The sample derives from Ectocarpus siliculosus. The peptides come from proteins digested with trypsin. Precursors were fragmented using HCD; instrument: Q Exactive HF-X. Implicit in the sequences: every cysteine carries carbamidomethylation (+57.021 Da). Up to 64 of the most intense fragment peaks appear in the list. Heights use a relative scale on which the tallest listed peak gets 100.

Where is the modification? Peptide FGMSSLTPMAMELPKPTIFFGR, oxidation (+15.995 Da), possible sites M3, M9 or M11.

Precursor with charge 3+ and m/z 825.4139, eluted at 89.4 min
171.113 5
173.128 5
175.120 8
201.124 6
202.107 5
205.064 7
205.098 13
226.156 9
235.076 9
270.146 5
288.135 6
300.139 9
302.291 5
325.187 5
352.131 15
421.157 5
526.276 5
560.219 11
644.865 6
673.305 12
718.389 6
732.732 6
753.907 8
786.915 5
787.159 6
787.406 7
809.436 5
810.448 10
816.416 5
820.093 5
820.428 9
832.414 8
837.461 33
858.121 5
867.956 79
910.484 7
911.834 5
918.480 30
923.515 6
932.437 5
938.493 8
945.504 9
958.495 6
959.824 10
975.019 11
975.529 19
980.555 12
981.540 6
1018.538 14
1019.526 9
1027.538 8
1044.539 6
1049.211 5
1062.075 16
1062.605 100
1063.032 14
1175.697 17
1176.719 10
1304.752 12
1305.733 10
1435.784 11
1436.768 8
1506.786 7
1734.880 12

A fit to y15++ at 867.956, y16++ at 918.480 and y19++ at 1062.075 is obtained with M3 and not with M9. Localization to M3 is in line with y15++ at 867.956, y16++ at 918.480 and y19++ at 1062.075; localization to M11 is not. Site = M3; peptide = FGM[Oxidation]SSLTPMAMELPKPTIFFGR.

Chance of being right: 0.99
Peak identities: y9 (1062.605), y15++ (867.956), y7 (837.461), y16++ (918.480), y10 (1175.697), y19++ (1062.075), b3 (352.131), y18++ (1018.538), b2 (205.098), int(PMAMEL) (673.305), y11 (1304.752), y15 (1734.880), y12 (1435.784), y17++ (975.019), int(PMAME) (560.219), int(PMA) (300.139), y7-NH3 (820.428), int(PK) (226.156), int(M[Oxidation]S) (235.076), y1 (175.120), y13++ (753.907), int(GM[Oxidation]) (205.064), y13 (1506.786), b3-CH4SO (288.135), int(SL) (201.124), y12++ (718.389), b4-H2O (421.157), y4 (526.276), int(SL-CO) (173.128)